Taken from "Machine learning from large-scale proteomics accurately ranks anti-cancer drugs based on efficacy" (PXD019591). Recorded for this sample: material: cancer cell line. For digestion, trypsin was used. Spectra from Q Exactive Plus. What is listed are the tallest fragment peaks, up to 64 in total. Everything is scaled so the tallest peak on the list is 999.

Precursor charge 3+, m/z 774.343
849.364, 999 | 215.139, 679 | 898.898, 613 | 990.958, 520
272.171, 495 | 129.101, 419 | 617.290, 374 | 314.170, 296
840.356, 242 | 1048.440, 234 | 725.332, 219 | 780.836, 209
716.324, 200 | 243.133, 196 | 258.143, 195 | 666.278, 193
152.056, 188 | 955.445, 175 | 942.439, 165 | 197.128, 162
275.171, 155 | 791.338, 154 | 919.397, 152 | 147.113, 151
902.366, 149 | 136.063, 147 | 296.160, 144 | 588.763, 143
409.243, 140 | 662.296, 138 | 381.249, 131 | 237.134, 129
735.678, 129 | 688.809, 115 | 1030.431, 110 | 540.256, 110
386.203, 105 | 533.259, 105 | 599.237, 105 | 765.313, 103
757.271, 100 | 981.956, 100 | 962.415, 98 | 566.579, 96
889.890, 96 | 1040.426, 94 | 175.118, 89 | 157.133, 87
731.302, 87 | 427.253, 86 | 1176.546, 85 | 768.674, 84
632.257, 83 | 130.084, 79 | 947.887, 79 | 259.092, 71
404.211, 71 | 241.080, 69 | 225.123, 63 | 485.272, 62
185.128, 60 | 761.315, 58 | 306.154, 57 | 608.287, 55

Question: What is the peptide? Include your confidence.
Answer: EIAIVHS(ph)DAEKEQEEEEQK, 99%

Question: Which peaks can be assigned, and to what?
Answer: y1 at 147.113, y2 at 275.171, y3 at 404.211, y4 at 533.259, y5 at 662.296, y6 at 791.338, y7 at 919.397, y8 at 1048.440, y9 at 1176.546, y11²⁺ at 688.809, y15²⁺ at 947.887, b2 at 243.133, b3 at 314.170, b4 at 427.253, y1-H2O at 129.101, y1-NH3 at 130.084, y2-NH3 at 258.143, y3-H2O at 386.203, y7-NH3 at 902.366, y8-H2O at 1030.431, y13-H3PO4²⁺ at 780.836, y14-H3PO4²⁺ at 849.364, y15-H3PO4²⁺ at 898.898, y16-H3PO4²⁺ at 955.445, y17-H3PO4²⁺ at 990.958, b2-H2O at 225.123, b3-H2O at 296.160, b4-H2O at 409.243, a2 at 215.139, prec-NH3³⁺ at 768.674, internal IA-CO at 157.133, internal IA at 185.128, internal VH at 237.134, internal EE-H2O at 241.080, internal EE at 259.092

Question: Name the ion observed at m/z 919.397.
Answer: The signal at m/z 919.397 corresponds to y7, namely the last 7 residues (QEEEEQK), charge 1+.

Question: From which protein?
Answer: Pinin (PNN, Q9H307), residues 341 to 359.

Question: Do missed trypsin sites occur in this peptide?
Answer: 1, namely after K11.